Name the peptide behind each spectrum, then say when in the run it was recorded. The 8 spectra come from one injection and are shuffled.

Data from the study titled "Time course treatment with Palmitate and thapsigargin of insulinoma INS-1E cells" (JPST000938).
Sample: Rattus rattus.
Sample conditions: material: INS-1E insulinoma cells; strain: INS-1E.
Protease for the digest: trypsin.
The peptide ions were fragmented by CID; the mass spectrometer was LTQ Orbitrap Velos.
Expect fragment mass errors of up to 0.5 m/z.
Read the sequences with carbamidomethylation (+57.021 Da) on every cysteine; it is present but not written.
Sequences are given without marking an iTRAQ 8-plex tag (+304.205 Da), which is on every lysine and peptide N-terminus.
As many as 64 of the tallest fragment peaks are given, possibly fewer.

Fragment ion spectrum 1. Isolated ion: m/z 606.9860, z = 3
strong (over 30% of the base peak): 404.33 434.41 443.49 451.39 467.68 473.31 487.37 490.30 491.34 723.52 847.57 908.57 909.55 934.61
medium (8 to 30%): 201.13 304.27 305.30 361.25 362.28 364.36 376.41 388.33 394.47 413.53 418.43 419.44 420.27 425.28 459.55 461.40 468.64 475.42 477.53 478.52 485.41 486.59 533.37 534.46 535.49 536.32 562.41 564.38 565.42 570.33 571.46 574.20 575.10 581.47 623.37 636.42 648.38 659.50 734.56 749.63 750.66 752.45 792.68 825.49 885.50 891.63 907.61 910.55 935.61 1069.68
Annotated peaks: 388.33 = y4, 485.41 = y5 +P, 659.50 = y7 +SS, 885.50 = y9 +PE, 443.49 = y9^2+, 404.33 = b1 +V, 734.56 = b4 +TND, 847.57 = b5 +I, 934.61 = b6 +S, 376.41 = a1, 935.61 = b6 13C
Candidate: VTNDISPESSPGVGR
Assignment confidence: 98%
Eluted at 44.7 min

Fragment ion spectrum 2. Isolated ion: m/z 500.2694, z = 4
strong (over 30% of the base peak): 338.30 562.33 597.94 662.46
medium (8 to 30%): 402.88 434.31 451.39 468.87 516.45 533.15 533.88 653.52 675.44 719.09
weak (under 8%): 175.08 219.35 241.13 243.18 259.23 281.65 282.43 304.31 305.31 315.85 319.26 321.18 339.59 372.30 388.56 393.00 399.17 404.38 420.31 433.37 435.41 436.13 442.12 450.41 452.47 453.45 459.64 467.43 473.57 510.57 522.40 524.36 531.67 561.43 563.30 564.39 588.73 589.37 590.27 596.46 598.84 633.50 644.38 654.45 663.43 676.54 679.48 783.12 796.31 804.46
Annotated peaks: 175.08 = y1 +R, 468.87 = y5^2+, 533.15 = y6^2+ +E, 597.94 = y7^2+ +E, 662.46 = y8^2+ +E, 719.09 = y9^2+ +L, 434.31 = b1 +E, 562.33 = b2 +Q, 675.44 = b3 +L, 338.30 = b3^2+, 804.46 = b4 +E, 402.88 = b4^2+, 653.52 = y8-18^2+, 516.45 = y10-18^3+, 435.41 = b1 13C, 563.30 = b2 13C, 676.54 = b3 13C
Candidate: EQLEEEEEAKR
Assignment confidence: 99%
Eluted at 37.2 min

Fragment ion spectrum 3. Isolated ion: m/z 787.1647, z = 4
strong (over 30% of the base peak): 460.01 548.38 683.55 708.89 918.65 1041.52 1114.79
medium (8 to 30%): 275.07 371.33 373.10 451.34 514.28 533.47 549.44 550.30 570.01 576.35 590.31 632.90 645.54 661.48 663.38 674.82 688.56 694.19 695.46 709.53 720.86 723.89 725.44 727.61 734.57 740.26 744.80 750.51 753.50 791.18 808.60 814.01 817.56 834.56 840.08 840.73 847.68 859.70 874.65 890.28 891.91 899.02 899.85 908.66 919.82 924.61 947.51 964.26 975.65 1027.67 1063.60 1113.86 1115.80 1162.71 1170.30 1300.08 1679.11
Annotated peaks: 451.34 = y1 +K, 548.38 = y2 +P, 661.48 = y3 +L, 918.65 = y5 +PC, 460.01 = y5^2+, 533.47 = y6^2+ +M(ox), 734.57 = y9^2+ +CEL, 791.18 = y10^2+ +I, 847.68 = y11^2+ +L, 859.70 = b5, 683.55 = b9^2+, 1679.11 = b12 +SLI, 840.08 = b12^2+, 1041.52 = b15^2+ +CEL, 1114.79 = b16^2+ +M(ox), 1300.08 = b19^2+ +PCL, 975.65 = b14-18^2+, 549.44 = y2 13C, 919.82 = y5 13C
Candidate: SPQELYELTSLICELM(ox)PCLPK
Assignment confidence: 99%
Eluted at 94.5 min

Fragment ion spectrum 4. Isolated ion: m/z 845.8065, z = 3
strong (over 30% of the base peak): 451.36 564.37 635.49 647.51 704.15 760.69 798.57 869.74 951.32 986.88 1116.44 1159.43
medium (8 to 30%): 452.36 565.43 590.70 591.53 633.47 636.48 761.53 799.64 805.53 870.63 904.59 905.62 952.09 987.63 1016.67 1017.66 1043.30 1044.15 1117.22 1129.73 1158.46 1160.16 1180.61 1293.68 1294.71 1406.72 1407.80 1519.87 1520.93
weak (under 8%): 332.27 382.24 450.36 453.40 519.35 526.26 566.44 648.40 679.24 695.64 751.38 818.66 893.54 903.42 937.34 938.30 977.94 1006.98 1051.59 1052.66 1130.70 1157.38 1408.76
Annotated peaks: 451.36 = y1 +K, 564.37 = y2 +L, 635.49 = y3 +A, 798.57 = y4 +Y, 1016.67 = y6 +M(ox)A, 1129.73 = y7 +I, 519.35 = b2 +DV, 633.47 = b3 +N, 805.53 = b5 +TA, 904.59 = b6 +V, 1051.59 = b7 +M(ox), 1180.61 = b8 +E, 590.70 = b8^2+, 1293.68 = b9 +L, 647.51 = b9^2+, 1406.72 = b10 +L, 704.15 = b10^2+, 1519.87 = b11 +I, 760.69 = b11^2+, 869.74 = b13^2+ +M(ox)A, 951.32 = b14^2+ +Y, 986.88 = b15^2+ +A, 1043.30 = b16^2+ +L, 751.38 = b11-18^2+, 452.36 = y1 13C, 565.43 = y2 13C, 636.48 = y3 13C, 799.64 = y4 13C, 905.62 = b6 13C, 1017.66 = y6 13C, 1130.70 = y7 13C, 1294.71 = b9 13C, 1407.80 = b10 13C, 1520.93 = b11 13C
Candidate: DVNTAVM(ox)ELLIM(ox)AYALK
Assignment confidence: 99%
Eluted at 91.7 min

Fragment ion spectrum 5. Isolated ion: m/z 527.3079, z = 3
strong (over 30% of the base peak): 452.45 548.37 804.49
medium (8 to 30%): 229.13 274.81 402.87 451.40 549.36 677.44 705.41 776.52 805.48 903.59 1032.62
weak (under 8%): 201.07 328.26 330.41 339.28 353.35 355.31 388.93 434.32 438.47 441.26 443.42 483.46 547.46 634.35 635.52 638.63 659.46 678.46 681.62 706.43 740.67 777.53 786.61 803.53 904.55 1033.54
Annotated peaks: 451.40 = y1 +K, 548.37 = y2 +P, 274.81 = y2^2+, 677.44 = y3 +E, 339.28 = y3^2+, 776.52 = y4 +V, 388.93 = y4^2+, 434.32 = b1 +E, 634.35 = b3 +AE, 705.41 = b4 +A, 353.35 = b4^2+, 804.49 = b5 +V, 402.87 = b5^2+, 903.59 = b6 +V, 452.45 = b6^2+, 1032.62 = b7 +E, 659.46 = y3-18, 549.36 = y2 13C, 635.52 = b3 13C, 678.46 = y3 13C, 706.43 = b4 13C, 777.53 = y4 13C, 805.48 = b5 13C, 904.55 = b6 13C, 1033.54 = b7 13C
Candidate: EAEAVVEPK
Assignment confidence: 99%
Eluted at 37.9 min

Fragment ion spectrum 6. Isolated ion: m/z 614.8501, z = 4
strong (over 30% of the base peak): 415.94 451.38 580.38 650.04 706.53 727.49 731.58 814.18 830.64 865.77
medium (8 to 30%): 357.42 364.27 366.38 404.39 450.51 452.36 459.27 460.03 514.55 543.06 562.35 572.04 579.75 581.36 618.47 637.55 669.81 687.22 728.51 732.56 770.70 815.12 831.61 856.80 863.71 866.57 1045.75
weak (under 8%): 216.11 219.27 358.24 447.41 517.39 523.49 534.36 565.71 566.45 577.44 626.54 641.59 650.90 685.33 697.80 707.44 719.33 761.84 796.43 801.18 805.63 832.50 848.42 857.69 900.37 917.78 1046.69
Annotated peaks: 451.38 = y1 +K, 580.38 = y2 +E, 727.49 = y3 +F, 364.27 = y3^2+, 543.06 = y6^2+ +NNE, 650.04 = y8^2+ +DV, 706.53 = y9^2+ +I, 770.70 = y10^2+ +Q, 814.18 = y11^2+ +S, 863.71 = y12^2+ +V, 404.39 = b1 +V, 517.39 = b2 +L, 618.47 = b3 +T, 731.58 = b4 +L, 366.38 = b4^2+, 830.64 = b5 +V, 415.94 = b5^2+, 917.78 = b6 +S, 1045.75 = b7 +Q, 637.55 = b9^2+ +ID, 687.22 = b10^2+ +V, 801.18 = b12^2+ +NN, 865.77 = b13^2+ +E, 562.35 = y2-18, 452.36 = y1 13C, 581.36 = y2 13C, 728.51 = y3 13C, 732.56 = b4 13C, 831.61 = b5 13C, 1046.69 = b7 13C
Candidate: VLTLVSQIDVNNEFEK
Assignment confidence: 99%
Eluted at 84.6 min

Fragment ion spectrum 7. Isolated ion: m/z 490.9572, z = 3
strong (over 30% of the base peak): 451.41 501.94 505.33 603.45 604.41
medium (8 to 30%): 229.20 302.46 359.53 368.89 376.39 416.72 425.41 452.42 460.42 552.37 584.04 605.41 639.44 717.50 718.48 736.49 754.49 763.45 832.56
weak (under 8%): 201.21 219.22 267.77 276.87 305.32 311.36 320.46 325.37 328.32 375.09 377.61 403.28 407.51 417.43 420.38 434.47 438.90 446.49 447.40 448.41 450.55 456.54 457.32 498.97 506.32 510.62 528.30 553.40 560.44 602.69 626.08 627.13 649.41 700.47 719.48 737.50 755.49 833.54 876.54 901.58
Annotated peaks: 451.41 = y1 +K, 552.37 = y2 +T, 639.44 = y3 +S, 754.49 = y4 +D, 376.39 = b1 +A, 505.33 = b2 +E, 604.41 = b3 +V, 717.50 = b4 +L, 359.53 = b4^2+, 832.56 = b5 +D, 416.72 = b5^2+, 460.42 = b6^2+ +S, 736.49 = y4-18, 368.89 = y4-18^2+, 425.41 = y5-18^2+, 901.58 = b6-18, 501.94 = b7-18^2+, 452.42 = y1 13C, 506.32 = b2 13C, 553.40 = y2 13C, 605.41 = b3 13C, 737.50 = y4-18 13C, 755.49 = y4 13C, 833.54 = b5 13C
Candidate: AEVLDSTK
Assignment confidence: 99%
Eluted at 46.0 min

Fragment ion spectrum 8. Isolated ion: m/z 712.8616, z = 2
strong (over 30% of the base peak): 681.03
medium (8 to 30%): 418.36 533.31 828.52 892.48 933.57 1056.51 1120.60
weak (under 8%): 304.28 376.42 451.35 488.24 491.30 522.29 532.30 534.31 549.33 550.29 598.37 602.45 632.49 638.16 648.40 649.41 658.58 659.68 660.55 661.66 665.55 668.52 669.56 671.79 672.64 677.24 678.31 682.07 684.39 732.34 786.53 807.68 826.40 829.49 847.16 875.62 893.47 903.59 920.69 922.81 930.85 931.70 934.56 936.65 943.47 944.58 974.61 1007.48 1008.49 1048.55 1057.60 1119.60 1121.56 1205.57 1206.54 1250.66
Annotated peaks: 304.28 = y2 +ER, 451.35 = y3 +M(ox), 732.34 = y6 +PLA, 892.48 = y7 +C, 1007.48 = y8 +D, 418.36 = b1 +L, 533.31 = b2 +D, 903.59 = b5 +CPL, 974.61 = b6 +A, 1121.56 = b7 +M(ox), 1250.66 = b8 +E, 534.31 = b2 13C, 893.47 = y7 13C, 1008.49 = y8 13C
Candidate: LDCPLAM(ox)ER
Assignment confidence: 99%
Eluted at 48.3 min